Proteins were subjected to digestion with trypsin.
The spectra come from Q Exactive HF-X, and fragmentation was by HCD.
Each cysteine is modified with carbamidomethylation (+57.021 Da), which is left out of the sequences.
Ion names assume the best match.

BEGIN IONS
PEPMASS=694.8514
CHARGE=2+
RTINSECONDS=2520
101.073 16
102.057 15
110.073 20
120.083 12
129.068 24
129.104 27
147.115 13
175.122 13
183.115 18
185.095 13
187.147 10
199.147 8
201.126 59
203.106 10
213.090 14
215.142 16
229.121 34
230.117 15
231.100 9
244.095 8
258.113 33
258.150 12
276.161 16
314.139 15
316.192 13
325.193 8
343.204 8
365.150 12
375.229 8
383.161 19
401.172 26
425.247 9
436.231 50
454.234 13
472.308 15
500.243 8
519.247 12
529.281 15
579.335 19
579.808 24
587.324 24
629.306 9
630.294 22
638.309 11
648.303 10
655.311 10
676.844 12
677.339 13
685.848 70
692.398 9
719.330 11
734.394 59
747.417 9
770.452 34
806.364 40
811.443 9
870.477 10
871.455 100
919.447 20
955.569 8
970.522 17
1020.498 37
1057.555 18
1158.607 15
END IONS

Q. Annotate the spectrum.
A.
316.192,y3
587.324,y5
734.394,y6
871.455,y7
436.231,y7++
970.522,y8
1057.555,y9
529.281,y9++
1158.607,y10
579.808,y10++
231.100,b2
655.311,b6
629.306,b11++
201.126,y2-H2O
213.090,b2-H2O
314.139,b3-H2O
401.172,b4-H2O
500.243,b5-H2O
102.057,a1
203.106,a2
685.848,p-H2O++
185.095,internal PS
110.073,imm(H)
120.083,imm(F)

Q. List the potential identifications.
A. ETTSVHFDRPSL [very strong, 99%]
Likely also present: GAEITISAEGADEK, 2+, precursor 695.85. Ions: b2 129.068, y1 147.115, b3 258.113, y2 276.161, y5 519.247, y7 719.330, y8 806.364, y9 919.447, y10 1020.498